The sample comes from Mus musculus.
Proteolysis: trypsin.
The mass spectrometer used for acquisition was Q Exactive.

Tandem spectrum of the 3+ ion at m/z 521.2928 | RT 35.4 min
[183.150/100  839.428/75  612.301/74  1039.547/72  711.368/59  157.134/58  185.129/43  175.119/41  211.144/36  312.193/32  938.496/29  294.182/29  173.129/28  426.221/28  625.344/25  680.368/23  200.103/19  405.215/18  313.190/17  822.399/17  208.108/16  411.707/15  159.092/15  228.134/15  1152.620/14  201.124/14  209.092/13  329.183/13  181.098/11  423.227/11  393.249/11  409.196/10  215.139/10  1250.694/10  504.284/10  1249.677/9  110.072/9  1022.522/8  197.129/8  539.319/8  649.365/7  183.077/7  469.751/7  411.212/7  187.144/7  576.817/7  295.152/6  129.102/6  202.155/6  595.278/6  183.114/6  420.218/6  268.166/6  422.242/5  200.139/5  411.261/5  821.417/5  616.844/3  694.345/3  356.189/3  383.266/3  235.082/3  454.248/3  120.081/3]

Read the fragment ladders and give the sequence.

In neutral form, the 3+ precursor at m/z 521.2928 has a mass of 1560.857 Da.

With water plus a proton (19.018) as the starting point, the y ladder from the C-terminus reads:
y1 175.119: +156.101 = R
y3 426.221: +251.102 = a gap (could be H + N, in either order)
y4 612.301: +186.080 = W
y5 711.368: +99.067 = V
y6 839.428: +128.060 = Q
y7 938.496: +99.068 = V
y8 1039.547: +101.051 = T
y9 1152.620: +113.073 = L/I
y10 1249.677: +97.057 = P
Step from the final y ion to the whole peptide (MH+): 312.19 = perhaps R + R

b-ion ladder, read starting at the N-terminus, from a single proton (1.007):
b2 185.129: +184.122 = a gap (could be A + L/I, in either order)
b3 313.190: +128.061 = Q
b? 1250.694: +937.504 = a gap (residues unknown)
Step from the final b ion to the whole peptide (MH+ - H2O): 293.16 = a gap (could be H + R, in either order)

b 1250.694 plus y 426.221 differs from the neutral mass plus two protons by 114.04 = N
b 1250.694 plus y 175.119 differs from the neutral mass plus two protons by 137.06 = H

Reading, N- to C-terminus: {184.122}QPLTVQVWNHR (unresolved stretches are given as masses). Any L could be I.

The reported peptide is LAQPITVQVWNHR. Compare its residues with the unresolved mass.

LA weighs 184.121, for the gap of 184.122.
Total: 1560.852 Da calculated, 1560.857 Da from the precursor.

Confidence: 0.99
Ion assignments:
Imm-H: 110.072
a(2): 157.134
Imm-W: 159.092
internal TV-CO: 173.129
y(1): 175.119
internal TV-H2O: 183.114
internal PI-CO: 183.150
b(2): 185.129
internal IT-CO: 187.144
internal IT-H2O: 197.129
internal AQ: 200.103
internal VQ-CO: 200.139
internal TV: 201.124
internal PI: 211.144
internal IT: 215.139
internal VQ: 228.134
internal PIT-H2O: 294.182
y(2)-NH3: 295.152
internal PIT: 312.193
b(3): 313.190
internal TVQ: 329.183
y(5)²⁺: 356.189
y(3)-NH3: 409.196
internal PITV: 411.261
y(6)-NH3²⁺: 411.707
y(6)²⁺: 420.218
y(3): 426.221
y(7)²⁺: 469.751
internal PITVQ: 539.319
y(9)²⁺: 576.817
y(4)-NH3: 595.278
y(4): 612.301
y(10)²⁺: 625.344
y(11)-H2O²⁺: 680.368
y(5)-NH3: 694.345
y(5): 711.368
y(6)-NH3: 822.399
y(6): 839.428
y(7): 938.496
y(8)-NH3: 1022.522
y(8): 1039.547
y(9): 1152.620
y(10): 1249.677
b(11): 1250.694